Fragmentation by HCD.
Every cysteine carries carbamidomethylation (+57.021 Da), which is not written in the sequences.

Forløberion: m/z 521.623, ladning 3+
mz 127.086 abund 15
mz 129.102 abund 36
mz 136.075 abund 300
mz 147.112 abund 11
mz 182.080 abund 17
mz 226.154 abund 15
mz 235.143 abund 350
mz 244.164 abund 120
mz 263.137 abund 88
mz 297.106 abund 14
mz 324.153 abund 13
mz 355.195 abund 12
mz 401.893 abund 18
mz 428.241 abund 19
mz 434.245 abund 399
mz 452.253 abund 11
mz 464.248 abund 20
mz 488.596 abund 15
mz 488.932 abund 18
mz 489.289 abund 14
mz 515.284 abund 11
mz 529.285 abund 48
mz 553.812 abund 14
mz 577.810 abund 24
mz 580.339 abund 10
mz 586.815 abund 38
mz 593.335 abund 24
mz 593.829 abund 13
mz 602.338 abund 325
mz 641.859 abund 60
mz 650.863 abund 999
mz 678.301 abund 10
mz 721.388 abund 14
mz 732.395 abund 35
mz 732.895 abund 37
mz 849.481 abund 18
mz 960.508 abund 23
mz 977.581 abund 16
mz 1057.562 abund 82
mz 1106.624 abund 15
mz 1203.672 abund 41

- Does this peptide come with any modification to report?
  Modifications to report: none.

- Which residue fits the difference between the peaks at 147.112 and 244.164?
  Difference 97.052, in line with proline (P) (residue mass 97.053).

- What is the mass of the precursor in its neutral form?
  1561.847 Da, found by subtracting 1.00728 from the m/z and multiplying the difference by 3.

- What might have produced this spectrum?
  VYPPEKKEKGYPK
Chance of being right: 99%

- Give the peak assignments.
  y11^2+ 650.863, y11^3+ 434.245, a2 235.143, y10^2+ 602.338, immonium Y 136.075, y2 244.164, b2 263.137, y11-H2O^2+ 641.859, y10 1203.672, y12^2+ isotope 732.895, y1-H2O 129.102, y12^2+ 732.395, y10-H2O^2+ 593.335, y4 464.248, y10^3+ 401.893, y7 849.481, y12^3+ isotope 488.932, y8 977.581, y2-H2O 226.154, y9 1106.624, y12^3+ 488.596, y6 721.388, y8^2+ 489.289, y9^2+ 553.812, y10-NH3^2+ 593.829, internal-PPE 324.153, internal-PEK 355.195, internal-EKKE 515.284, y1 147.112, internal-PPEKK 580.339